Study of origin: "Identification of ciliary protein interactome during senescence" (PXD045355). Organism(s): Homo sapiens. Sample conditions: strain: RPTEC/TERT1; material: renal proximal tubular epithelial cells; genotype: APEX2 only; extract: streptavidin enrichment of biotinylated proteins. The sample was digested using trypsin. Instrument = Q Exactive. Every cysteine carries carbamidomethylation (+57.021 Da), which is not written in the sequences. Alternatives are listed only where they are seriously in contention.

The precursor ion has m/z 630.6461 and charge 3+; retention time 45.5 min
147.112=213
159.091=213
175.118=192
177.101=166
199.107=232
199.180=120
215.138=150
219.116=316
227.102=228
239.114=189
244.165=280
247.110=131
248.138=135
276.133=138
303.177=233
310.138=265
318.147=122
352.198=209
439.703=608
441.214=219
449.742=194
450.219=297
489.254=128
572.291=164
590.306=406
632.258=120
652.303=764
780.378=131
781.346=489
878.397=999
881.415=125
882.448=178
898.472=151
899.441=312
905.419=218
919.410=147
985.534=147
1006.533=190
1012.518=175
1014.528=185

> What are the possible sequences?
THLHTPPDLPEGYEQR
Posterior probability: 0.90

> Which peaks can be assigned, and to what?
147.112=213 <unknown>
159.091=213 <unknown>
175.118=192 <y(1)>
177.101=166 <unknown>
199.107=232 <int. TP>
199.180=120 <unknown>
215.138=150 <unknown>
219.116=316 <unknown>
227.102=228 <int. PE>
239.114=189 <b(2)>
244.165=280 <unknown>
247.110=131 <unknown>
248.138=135 <unknown>
276.133=138 <unknown>
303.177=233 <y(2)>
310.138=265 <int. PPD>
318.147=122 <unknown>
352.198=209 <b(3)>
439.703=608 <y(7)(2+)>
441.214=219 <b(8)-H2O(2+)>
449.742=194 <unknown>
450.219=297 <b(8)(2+)>
489.254=128 <b(4)>
572.291=164 <b(5)-H2O>
590.306=406 <b(5)>
632.258=120 <unknown>
652.303=764 <y(5)>
780.378=131 <unknown>
781.346=489 <y(6)>
878.397=999 <y(7)>
881.415=125 <unknown>
882.448=178 <unknown>
898.472=151 <unknown>
899.441=312 <b(8)>
905.419=218 <unknown>
919.410=147 <unknown>
985.534=147 <unknown>
1006.533=190 <unknown>
1012.518=175 <b(9)>
1014.528=185 <unknown>

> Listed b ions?
b2, b3, b4, b5, b8 and b9.

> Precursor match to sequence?
Theoretical m/z 630.6429; mass error +5.1 ppm.

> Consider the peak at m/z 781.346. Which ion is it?
m/z 781.346 is y(6): the last 6 residues (EGYEQR), charge 1+.

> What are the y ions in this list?
y1, y2, y5, y6 and y7.